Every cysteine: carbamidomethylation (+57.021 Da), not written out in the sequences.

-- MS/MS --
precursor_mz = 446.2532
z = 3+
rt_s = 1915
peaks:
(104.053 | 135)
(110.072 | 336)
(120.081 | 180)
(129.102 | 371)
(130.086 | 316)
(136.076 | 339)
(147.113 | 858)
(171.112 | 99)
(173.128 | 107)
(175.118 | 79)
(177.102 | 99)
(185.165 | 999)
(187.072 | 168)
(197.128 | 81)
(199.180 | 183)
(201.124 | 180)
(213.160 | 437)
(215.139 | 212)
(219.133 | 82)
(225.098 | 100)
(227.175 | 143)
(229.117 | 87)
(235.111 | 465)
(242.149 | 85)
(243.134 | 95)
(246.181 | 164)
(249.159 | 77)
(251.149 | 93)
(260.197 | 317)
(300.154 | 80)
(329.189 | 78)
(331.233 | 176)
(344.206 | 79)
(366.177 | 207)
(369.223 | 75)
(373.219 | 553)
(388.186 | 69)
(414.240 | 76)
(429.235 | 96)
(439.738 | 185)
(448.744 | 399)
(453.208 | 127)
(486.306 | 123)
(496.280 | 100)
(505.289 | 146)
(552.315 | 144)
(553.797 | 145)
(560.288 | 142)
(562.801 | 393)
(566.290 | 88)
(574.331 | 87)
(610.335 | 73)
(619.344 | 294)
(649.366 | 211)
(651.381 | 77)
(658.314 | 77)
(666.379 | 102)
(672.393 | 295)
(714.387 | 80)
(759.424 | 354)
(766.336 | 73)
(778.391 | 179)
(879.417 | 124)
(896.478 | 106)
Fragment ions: y1 +K at 147.11, y2 +V at 246.18, y6 at 672.39, y7 +S at 759.42, y8 +H at 896.48, y8^2+ at 448.74, y9^2+ +L at 505.29, y10^2+ +D at 562.80, y11^2+ +I at 619.34, b2 +VI at 213.16, y1-H2O at 129.10, y1-NH3 at 130.09, y8-H2O^2+ at 439.74, y9-H2O^2+ at 496.28, y10-H2O^2+ at 553.80, y11-H2O^2+ at 610.34, a2 at 185.17, internal ID-CO at 201.12, internal EI-CO at 215.14, internal HS at 225.10, internal ID at 229.12, internal EI at 243.13, internal LH at 251.15, internal DLH at 366.18, internal SEIV at 429.24, internal DLHS at 453.21, Imm-H at 110.07
Peptide: VIDLHSPSEIVK (0.99)
Formula: C60H101N15O19; Monoisotopic mass: 1335.7398 Da; Precursor mass error: -1.5 ppm; Explained intensity: 57%; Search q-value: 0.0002; From protein: Small ribosomal subunit protein uS10 (PSYICH_LOCUS15737, A0A9P0GJI8); Protein positions: 90-101; Residues whose order the peaks leave open: P7-I10

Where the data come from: The biological material was derived from Psylliodes chrysocephalus. Conditions of this sample: material: whole body, adult females (pool of 4). The digesting enzyme was trypsin. Fragmentation by HCD; spectra measured on Q Exactive.